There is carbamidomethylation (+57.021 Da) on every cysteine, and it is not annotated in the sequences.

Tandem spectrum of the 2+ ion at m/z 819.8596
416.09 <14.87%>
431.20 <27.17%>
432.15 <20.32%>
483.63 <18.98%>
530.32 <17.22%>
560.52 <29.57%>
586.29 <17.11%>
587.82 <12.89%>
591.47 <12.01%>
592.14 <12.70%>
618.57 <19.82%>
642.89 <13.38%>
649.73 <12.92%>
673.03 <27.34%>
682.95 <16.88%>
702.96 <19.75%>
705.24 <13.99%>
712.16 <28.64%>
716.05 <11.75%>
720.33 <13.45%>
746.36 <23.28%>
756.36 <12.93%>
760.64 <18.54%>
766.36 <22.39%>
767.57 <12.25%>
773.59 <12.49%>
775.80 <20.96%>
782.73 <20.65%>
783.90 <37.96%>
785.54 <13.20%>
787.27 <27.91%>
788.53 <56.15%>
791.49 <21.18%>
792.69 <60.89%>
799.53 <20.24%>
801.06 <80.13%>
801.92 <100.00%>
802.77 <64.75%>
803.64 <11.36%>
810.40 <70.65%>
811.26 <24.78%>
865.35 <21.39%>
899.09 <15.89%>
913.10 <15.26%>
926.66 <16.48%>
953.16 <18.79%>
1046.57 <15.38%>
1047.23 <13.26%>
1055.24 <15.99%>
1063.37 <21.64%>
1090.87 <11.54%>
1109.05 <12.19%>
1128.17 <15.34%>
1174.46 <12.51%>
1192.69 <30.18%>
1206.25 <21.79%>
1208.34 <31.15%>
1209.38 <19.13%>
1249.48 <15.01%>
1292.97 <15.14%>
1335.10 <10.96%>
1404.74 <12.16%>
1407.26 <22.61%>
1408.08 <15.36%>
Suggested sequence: SMEVEQM(+15.99)EEVAQGR
Reliability: tentative
Lower-ranked matches: SM(+15.99)EVEQMEEVAQGR - speculative
Organism: Ceratopteris richardii | Precursor neutral mass: 1637.705 Da
Ions assigned for the leading candidate: y4 431.20, y5 530.32, y7 788.53, prec-H2O^2+ 810.40, y9 1063.37, y10-H2O 1174.46, y10 1192.69, b10 1208.34, b10 iso1 1209.38

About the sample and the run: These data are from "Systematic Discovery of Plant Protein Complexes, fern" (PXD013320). Organism of origin: Ceratopteris richardii. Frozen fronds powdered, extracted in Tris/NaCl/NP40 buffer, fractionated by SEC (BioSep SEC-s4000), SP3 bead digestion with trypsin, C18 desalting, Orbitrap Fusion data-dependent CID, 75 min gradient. Experimental condition: run type: fraction series; material: frond extract; extract: native extract, size exclusion chromatography. Cleavage enzyme: trypsin. What were the spectra measured on? Orbitrap Fusion. Fragment masses are of low resolution, good to about 0.5 m/z.